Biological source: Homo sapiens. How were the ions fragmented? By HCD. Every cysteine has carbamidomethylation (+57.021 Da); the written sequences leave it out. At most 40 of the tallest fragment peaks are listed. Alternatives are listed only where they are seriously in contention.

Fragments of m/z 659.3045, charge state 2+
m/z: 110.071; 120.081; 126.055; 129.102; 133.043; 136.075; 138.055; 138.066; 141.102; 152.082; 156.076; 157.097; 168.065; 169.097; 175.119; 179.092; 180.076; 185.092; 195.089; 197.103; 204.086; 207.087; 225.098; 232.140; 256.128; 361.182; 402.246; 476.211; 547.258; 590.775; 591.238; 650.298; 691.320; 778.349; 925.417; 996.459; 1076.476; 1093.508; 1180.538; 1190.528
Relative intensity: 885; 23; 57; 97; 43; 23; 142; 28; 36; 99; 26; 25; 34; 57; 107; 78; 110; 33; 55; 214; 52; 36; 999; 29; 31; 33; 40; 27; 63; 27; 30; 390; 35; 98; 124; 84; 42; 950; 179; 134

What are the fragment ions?
immonium H at 110.071, immonium F at 120.081, immonium C(cam) at 133.043, internal PA-CO at 141.102, internal SP-CO at 157.097, internal PA at 169.097, y1 at 175.119, internal SP at 185.092, a2 at 197.103, b2-H2O at 207.087, b2 at 225.098, internal SPA at 256.128, y3 at 402.246, y9^2 at 547.258, y10^2 at 590.775, precursor-H2O^2 at 650.298, y5 at 691.320, y6 at 778.349, y7 at 925.417, y8 at 996.459, y9-NH3 at 1076.476, y9 at 1093.508, y10 at 1180.538

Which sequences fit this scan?
1) HSPAFSCEQVR | 99%

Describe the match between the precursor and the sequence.
The m/z calculates to 659.3039, so the error is +1.0 ppm.

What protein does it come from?
Monocyte differentiation antigen CD14 (CD14, P08571), residues 181 to 191.